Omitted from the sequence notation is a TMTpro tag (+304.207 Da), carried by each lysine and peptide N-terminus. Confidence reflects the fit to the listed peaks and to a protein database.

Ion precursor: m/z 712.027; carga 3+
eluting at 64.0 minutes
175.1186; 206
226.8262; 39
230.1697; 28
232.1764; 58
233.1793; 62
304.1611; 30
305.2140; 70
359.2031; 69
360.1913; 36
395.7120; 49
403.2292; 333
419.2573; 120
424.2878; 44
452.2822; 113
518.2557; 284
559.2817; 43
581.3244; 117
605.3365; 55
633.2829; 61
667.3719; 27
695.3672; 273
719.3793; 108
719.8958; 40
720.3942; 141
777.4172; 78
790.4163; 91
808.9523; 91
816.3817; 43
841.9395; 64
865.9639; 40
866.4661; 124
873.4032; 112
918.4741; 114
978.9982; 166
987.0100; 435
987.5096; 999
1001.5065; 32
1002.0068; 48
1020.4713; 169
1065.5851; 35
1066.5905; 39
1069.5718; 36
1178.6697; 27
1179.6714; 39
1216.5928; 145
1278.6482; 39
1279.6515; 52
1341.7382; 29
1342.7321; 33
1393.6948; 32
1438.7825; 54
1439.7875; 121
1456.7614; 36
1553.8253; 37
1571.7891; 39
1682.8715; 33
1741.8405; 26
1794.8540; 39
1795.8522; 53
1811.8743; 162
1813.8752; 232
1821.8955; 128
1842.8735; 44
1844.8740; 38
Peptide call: NWNAQPVFGGAEAEPSR
Estimated probability: 99%
Molecular formula: C88[13C]7H141N25[15N]2O29 | Matched intensity: 20% | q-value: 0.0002 | Species: Bdellovibrio bacteriovorus | Observed mass: 2133.059 Da | Residues the ladder does not order: P6-V7, G10-E12, A13-E14, P15-S16
Fragment ions: [(175.12, "y1"), (305.21, "intact tag"), (359.20, "y3"), (419.26, "b1"), (559.28, "y5"), (605.34, "b2"), (719.38, "b3"), (790.42, "b4"), (816.38, "y8"), (873.40, "y9"), (918.47, "b5"), (1020.47, "y10"), (1216.59, "y12")]

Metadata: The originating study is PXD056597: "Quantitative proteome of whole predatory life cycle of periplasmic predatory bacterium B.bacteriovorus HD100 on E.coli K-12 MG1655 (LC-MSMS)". Organism(s): Bdellovibrio bacteriovorus HD100. Sample conditions: strain: HD100 and K-12 MG1655; material: cell pellet; genotype: wild type; medium: Ca/HEPES buffer. The digestion used trypsin. Acquired on Orbitrap Fusion Lumos.